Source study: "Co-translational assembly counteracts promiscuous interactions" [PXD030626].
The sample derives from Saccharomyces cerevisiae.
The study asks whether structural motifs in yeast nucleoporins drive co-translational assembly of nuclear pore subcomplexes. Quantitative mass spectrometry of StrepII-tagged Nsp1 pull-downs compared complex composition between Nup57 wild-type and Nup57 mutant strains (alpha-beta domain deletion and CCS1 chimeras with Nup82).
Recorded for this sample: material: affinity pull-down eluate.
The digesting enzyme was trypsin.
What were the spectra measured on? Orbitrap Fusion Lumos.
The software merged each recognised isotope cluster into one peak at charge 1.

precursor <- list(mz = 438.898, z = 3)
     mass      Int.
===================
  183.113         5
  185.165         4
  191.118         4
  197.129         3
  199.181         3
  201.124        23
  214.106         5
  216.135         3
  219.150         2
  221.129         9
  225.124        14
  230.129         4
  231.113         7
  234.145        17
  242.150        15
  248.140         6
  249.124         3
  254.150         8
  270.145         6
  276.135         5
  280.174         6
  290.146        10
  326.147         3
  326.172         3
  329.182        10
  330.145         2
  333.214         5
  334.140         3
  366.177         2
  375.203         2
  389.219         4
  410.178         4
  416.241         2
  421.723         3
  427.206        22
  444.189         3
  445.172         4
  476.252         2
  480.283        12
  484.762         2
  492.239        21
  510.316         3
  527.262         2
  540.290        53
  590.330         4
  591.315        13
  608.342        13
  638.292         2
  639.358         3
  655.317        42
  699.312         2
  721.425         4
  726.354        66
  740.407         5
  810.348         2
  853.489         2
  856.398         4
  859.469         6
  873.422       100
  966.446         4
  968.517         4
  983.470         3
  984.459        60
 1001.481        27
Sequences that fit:
1) ISLQFADLHDR (prob. 50%)
2) ISIQFADLHDR (prob. 50%)
I/L variants: identical fragment masses.
Neutral mass: 1313.672 Da
Peak labels, assuming the first: 290.146 is y2, 427.206 is y3, 214.106 is y3^2, 540.290 is y4, 655.317 is y5, 726.354 is y6, 873.422 is y7, 1001.481 is y8, 201.124 is b2, 410.178 is y3-17, 638.292 is y5-17, 856.398 is y7-17, 983.470 is y8-18, 984.459 is y8-17, 492.239 is y8-18^2, 183.113 is b2-18, 242.150 is internal-LQ, 248.140 is internal-QF-28, 276.135 is internal-QF, 329.182 is internal-SLQ, 334.140 is internal-FAD, 366.177 is internal-DLH, 389.219 is internal-LQF, 476.252 is internal-SLQF